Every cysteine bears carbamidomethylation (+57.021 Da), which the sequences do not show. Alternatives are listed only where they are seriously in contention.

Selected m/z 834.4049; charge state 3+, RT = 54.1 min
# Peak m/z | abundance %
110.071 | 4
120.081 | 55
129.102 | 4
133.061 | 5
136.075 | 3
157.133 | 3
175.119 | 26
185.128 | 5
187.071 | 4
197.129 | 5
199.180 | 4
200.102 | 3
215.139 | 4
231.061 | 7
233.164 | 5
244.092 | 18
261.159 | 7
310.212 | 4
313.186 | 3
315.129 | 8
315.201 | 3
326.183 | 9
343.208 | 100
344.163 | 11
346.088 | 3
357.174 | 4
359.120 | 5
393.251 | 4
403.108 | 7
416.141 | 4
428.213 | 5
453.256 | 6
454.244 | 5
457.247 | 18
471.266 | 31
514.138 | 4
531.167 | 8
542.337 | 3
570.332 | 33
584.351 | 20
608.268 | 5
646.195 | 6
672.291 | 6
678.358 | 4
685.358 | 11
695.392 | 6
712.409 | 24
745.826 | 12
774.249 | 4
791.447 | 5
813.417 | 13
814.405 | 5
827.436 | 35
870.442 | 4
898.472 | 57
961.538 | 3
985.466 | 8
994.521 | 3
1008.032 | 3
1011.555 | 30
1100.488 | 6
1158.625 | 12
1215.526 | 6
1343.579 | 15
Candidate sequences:
1. M[+15.9949]PVLIDQGDDDQFLADQLQPAR - almost certain, 98%
Modifications: oxidation on M1; Monoisotopic mass: 2500.1904 Da; Bonds covered: 18 of 21; Observed mass: 2500.193 Da
Explained peaks: [(120.081, "imm(F)"), (157.133, "int LA-28"), (175.119, "y1"), (185.128, "int LA"), (187.071, "int AD"), (197.129, "int PV"), (231.061, "int DD"), (233.164, "int FL-28"), (244.092, "int DQ"), (261.159, "int FL"), (310.212, "int PVL"), (315.129, "int ADQ"), (326.183, "y3-17"), (343.208, "y3"), (344.163, "b3"), (346.088, "int DDD"), (357.174, "int IDQ"), (359.120, "int DDQ"), (393.251, "b4-64"), (403.108, "int GDDD"), (416.141, "int DQGD"), (428.213, "int LADQ"), (453.256, "y4-18"), (454.244, "y4-17"), (457.247, "b4"), (471.266, "y4"), (542.337, "a5"), (570.332, "b5"), (584.351, "y5"), (685.358, "b6"), (712.409, "y6"), (813.417, "b7"), (827.436, "y7"), (870.442, "b8"), (898.472, "y8"), (985.466, "b9"), (994.521, "y9-17"), (1011.555, "y9"), (1100.488, "b10"), (1158.625, "y10"), (1215.526, "b11"), (1343.579, "b12")]

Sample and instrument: The protein sample was treated with trypsin for digestion. MS/MS on Q Exactive, fragmentation by HCD.